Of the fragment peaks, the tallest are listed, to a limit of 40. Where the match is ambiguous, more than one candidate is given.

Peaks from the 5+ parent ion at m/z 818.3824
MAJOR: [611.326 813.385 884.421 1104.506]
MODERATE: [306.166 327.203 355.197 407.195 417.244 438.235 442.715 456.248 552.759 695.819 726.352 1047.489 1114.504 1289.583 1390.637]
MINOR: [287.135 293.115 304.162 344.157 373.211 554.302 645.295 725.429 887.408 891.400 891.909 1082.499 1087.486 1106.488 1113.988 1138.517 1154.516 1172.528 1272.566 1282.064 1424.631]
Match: TGTLTQNEMTVNHVWTLNHEYEVTGQGYASDGHLER [strong]
PTMs: none
Formula: C175H263N51O61S
Theoretical neutral mass: 4086.8766 Da
Mass error: -0.2 ppm
Share of listed intensity explained: 85%
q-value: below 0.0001
Protein: Cation-transporting P-type ATPase (IGS65_000915, A0AAX1K2Q8)
Position in protein: 337-372
Protein's organism: Streptococcus mutans
Neutral mass: 4086.876 Da
Assigned peaks:
- 287.14: y2-NH3
- 293.12: internal EY
- 304.16: y2
- 306.17: y5^2
- 344.16: internal TQN
- 355.20: b4-H2O
- 373.21: b4
- 407.20: y7^2
- 417.24: y3
- 442.72: y8^2
- 456.25: b5-H2O
- 552.76: y10^2
- 554.30: y4
- 611.33: y5
- 645.30: y12^2
- 695.82: y13^2
- 726.35: y6
- 813.39: y7
- 884.42: y8
- 891.40: y16^2
- 891.91: y16^2+i
- 1047.49: y9
- 1087.49: y10-NH3
- 1104.51: y10
- 1289.58: y12
- 1390.64: y13

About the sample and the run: Sample from Streptococcus mutans serotype C. Experimental condition: material: cytoplasmic membrane; medium: Terleckyj defined medium; genotype: sfp deletion. The protein sample was treated with trypsin for digestion. Spectrometer: Q Exactive HF.